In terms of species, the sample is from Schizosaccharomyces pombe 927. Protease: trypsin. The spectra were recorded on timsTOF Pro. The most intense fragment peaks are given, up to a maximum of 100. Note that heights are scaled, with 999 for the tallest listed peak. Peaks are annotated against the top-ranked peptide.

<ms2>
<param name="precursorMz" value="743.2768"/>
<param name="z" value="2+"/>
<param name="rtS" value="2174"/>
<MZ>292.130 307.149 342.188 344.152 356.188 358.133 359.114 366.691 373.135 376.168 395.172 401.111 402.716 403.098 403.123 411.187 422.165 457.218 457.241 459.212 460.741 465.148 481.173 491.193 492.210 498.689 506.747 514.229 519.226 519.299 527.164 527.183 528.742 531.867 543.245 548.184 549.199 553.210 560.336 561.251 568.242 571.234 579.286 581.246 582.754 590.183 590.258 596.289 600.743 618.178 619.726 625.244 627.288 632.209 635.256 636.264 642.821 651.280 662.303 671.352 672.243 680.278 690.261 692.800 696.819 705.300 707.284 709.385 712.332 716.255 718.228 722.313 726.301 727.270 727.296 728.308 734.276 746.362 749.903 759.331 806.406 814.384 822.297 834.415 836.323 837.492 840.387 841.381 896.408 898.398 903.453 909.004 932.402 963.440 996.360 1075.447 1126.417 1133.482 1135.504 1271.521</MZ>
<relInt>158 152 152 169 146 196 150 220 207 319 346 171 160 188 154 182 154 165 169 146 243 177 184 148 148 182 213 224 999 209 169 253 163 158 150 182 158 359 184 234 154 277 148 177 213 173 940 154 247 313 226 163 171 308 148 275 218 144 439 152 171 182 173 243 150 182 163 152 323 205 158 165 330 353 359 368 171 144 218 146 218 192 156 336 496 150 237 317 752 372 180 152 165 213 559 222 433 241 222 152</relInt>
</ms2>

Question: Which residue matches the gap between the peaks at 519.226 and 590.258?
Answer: The gap equals 71.032 and corresponds to alanine (A), which has a residue mass of 71.037.

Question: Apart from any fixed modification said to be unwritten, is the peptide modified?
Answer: Yes. Reportable: carbamidomethylation on C5 and carbamidomethylation on C11.

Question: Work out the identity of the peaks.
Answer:
* 307.149 = y2 +C(cam)K
* 422.165 = y3 +D
* 519.226 = y4 +P
* 590.258 = y5 +A
* 705.300 = y6 +D
* 836.323 = y7 +M
* 996.360 = y8 +C(cam)
* 498.689 = y8 2+
* 632.209 = b5-H2O
* 734.276 = p-H2O 2+

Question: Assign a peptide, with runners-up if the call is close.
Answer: MTQEC(cam)MDAPDC(cam)K [99%]

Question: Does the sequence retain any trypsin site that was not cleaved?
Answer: It has none.

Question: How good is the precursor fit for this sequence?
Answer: The calculated m/z is 743.2775, so the error is -0.9 ppm.

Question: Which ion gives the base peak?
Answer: Ion y4 is the peak at m/z 519.226: the last 4 residues (PDCK), charge 1+.

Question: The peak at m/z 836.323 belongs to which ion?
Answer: m/z: 836.323 | Ion: y7 | Description: the last 7 residues (MDAPDCK), charge 1+